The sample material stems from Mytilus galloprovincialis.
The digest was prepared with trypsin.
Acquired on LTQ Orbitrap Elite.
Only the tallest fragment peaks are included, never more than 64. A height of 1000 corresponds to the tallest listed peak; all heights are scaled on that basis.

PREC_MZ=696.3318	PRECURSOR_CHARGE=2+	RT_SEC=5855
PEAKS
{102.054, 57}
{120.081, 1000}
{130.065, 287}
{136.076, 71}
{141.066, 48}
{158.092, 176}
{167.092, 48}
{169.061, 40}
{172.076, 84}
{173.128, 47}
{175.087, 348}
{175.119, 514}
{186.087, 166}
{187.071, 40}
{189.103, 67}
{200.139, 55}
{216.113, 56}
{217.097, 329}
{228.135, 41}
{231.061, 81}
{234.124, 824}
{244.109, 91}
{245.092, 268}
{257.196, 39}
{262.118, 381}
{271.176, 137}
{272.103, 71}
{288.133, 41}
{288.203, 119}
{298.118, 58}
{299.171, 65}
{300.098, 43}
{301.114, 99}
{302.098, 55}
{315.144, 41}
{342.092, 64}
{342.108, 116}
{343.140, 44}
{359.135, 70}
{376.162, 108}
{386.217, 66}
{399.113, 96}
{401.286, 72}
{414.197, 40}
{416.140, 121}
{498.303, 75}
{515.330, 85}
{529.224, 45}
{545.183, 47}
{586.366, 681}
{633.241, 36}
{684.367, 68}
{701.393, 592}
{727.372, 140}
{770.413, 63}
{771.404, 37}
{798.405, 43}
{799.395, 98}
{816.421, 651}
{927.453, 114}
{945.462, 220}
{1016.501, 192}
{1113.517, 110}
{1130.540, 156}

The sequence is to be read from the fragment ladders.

The precursor ion (m/z 696.3318, charge 2+) has a neutral mass of 1390.649 Da.

y ions read from the C-terminal end; the starting point is water plus a proton (19.018):
y1 175.119: +156.101 = R
y2 288.203: +113.084 = L/I
y3 401.286: +113.083 = L/I
y4 515.330: +114.044 = N
y5 586.366: +71.036 = A
y6 701.393: +115.027 = D
y7 816.421: +115.028 = perhaps D
y8 945.462: +129.041 = E
y9 1016.501: +71.039 = A
y10 1130.540: +114.039 = N
Last y ion to MH+: 261.12 = a gap that fits F + N (order open)

Start at 1.007 (a proton) and follow the b series from the N-terminus:
b2 262.118: +261.111 = a gap that fits F + N (order open)
b3 376.162: +114.044 = N

Putting the steps together: <261.111>NAE<115.028>DANLLR. This is not a full sequence. L = Leu or Ile.

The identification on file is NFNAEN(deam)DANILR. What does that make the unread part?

261.111 = NF (calculated 261.111)
115.028 = N(deam) (calculated 115.027)
Its calculated mass is 1390.648 Da, and the precursor gives 1390.649.

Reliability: very high, 99%
What each peak is: 102.054 imm E; 120.081 imm F; 158.092 y1-NH3; 175.119 y1; 186.087 int. NA; 187.071 int. DA; 200.139 int. NI-CO; 228.135 int. NI; 231.061 int. N(deam)D; 234.124 a2; 244.109 b2-H2O; 245.092 b2-NH3; 262.118 b2; 271.176 y2-NH3; 288.203 y2; 299.171 int. ANI; 301.114 int. DAN; 302.098 int. N(deam)DA; 359.135 b3-NH3; 376.162 b3; 401.286 y3; 414.197 int. DANI; 416.140 int. N(deam)DAN; 498.303 y4-NH3; 515.330 y4; 586.366 y5; 684.367 y6-NH3; 701.393 y6; 798.405 y7-H2O; 799.395 y7-NH3; 816.421 y7; 927.453 y8-H2O; 945.462 y8; 1016.501 y9; 1113.517 y10-NH3; 1130.540 y10